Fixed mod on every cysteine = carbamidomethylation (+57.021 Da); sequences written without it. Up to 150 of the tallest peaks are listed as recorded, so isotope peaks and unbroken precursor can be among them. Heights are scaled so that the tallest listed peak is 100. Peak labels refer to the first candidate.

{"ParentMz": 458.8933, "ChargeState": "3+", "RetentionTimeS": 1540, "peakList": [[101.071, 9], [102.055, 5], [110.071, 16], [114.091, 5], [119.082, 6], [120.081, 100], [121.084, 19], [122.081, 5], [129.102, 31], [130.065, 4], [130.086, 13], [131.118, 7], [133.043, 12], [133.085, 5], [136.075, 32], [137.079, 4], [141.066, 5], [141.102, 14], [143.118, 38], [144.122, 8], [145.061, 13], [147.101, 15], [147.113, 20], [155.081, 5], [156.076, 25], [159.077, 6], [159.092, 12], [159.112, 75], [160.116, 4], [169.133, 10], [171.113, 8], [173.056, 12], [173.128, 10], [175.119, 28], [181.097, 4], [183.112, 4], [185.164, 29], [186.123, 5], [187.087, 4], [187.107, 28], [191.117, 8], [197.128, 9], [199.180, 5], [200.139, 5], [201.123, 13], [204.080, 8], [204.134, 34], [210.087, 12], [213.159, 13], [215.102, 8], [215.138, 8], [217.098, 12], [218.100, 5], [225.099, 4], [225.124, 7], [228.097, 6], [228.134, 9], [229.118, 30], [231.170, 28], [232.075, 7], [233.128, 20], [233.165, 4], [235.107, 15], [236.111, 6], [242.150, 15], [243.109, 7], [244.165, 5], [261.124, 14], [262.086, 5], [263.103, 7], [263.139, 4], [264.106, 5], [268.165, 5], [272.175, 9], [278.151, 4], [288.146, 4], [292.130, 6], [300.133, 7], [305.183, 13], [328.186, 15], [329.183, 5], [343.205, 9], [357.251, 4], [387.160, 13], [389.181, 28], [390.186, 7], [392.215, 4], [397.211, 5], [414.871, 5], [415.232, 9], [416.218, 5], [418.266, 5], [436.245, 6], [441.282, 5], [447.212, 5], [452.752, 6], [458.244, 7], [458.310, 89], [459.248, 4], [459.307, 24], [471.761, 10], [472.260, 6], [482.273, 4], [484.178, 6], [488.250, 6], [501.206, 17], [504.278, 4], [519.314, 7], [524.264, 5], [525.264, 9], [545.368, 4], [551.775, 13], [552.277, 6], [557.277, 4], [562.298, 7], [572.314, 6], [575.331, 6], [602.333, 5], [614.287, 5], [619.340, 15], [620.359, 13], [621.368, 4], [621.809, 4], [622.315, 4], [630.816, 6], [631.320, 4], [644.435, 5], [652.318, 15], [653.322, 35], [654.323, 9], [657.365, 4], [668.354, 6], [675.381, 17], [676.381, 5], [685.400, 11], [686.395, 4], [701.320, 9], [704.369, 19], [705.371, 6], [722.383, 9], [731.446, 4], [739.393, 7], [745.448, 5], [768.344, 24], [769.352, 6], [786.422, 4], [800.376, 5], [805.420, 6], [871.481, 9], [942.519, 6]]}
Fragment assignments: 147.113: y(1) | 204.134: y(2) | 416.218: y(4) | 572.314: y(5) | 685.400: y(6) | 343.205: y(6) 2+ | 871.481: y(7) | 436.245: y(7) 2+ | 942.519: y(8) | 471.761: y(8) 2+ | 551.775: y(9) 2+ | 630.816: y(11) 2+ | 129.102: y(1)-H2O | 130.086: y(1)-NH3 | 186.123: y(2)-H2O | 187.107: y(2)-NH3 | 278.151: y(5)-NH3 2+ | 621.809: y(11)-H2O 2+ | 133.043: immonium C(cam) | 159.092: immonium W | 472.260: y(8) 2+ M+1 | 552.277: y(9) 2+ M+1 | 622.315: y(11)-H2O 2+ M+1 | 631.320: y(11) 2+ M+1
Rank 1: NGTCAWLRPDGK, 0.90
Molecular formula: C58H91N19O18S
Bond coverage: 9 of 11
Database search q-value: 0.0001
Observed mass: 1373.658 Da
Stretches of unproven order: G2-T3, P9-D10

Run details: Taxon: Arabidopsis thaliana. Sample conditions: material: anthers; time: flower stage 12-15; genotype: QQS overexpression (35S:QQS-GFP); extract: anti-GFP immunoprecipitation. The digesting enzyme was trypsin. Spectra were recorded on LTQ using HCD fragmentation.